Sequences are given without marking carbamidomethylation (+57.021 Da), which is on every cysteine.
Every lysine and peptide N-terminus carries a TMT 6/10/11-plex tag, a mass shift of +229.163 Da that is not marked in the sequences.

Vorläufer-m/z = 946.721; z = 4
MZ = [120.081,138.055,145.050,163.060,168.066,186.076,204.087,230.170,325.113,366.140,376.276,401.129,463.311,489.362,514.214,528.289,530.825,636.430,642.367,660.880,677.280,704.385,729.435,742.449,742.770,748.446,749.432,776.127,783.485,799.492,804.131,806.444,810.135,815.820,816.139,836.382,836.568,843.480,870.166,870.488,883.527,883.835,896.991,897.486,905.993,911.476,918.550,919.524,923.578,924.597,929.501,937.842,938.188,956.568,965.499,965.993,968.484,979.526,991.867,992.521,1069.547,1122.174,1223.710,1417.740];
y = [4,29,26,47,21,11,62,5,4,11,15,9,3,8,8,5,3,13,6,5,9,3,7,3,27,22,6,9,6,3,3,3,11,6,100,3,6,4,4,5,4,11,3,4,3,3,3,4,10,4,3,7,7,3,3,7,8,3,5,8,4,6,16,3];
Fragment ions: y1 = 376.276; y2 = 489.362; y3 = 636.430; y6 = 923.578; y7^2+ = 530.825; b5 = 729.435; b6 = 843.480; b7 = 956.568; b10^2+ = 660.880; y11-NH3^2+ = 749.432; HexNAc fragment = 138.055; HexNAc-2H2O = 168.066; HexNAc-H2O = 186.076; HexNAc = 204.087; HexHexNAc = 366.140; Y0^3+ = 748.446; Y1^3+ = 816.139; Y2^3+ = 883.835; Y3^3+ = 937.842; Y4^3+ = 991.867; Y0^2+ = 1122.174; Y1^2+ = 1223.710; imm. F = 120.081; cleaved tag = 230.170
Rank 1: LSALDNLLN(+1540.53)HSSIFLK 0.90
Calculated monoisotopic mass: 3782.8376 Da; Cleavages seen: 8 of 15; Protein match: Hypoxia up-regulated protein 1 (Hyou1, Q63617); Protein positions: 822-837; Observed mass: 3782.855 Da; Residues whose order the peaks leave open: L1-D5, L8-N9, S11-I13

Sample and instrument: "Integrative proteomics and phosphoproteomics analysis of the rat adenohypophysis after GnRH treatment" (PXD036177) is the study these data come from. In terms of species, the sample is from Rattus norvegicus. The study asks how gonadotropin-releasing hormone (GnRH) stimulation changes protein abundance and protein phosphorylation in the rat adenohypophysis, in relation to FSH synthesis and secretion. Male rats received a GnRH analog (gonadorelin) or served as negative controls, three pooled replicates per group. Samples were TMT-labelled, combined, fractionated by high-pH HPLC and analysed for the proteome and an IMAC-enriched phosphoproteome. The peptides result from digestion with trypsin. Fragmentation: HCD; instrument: Q Exactive HF.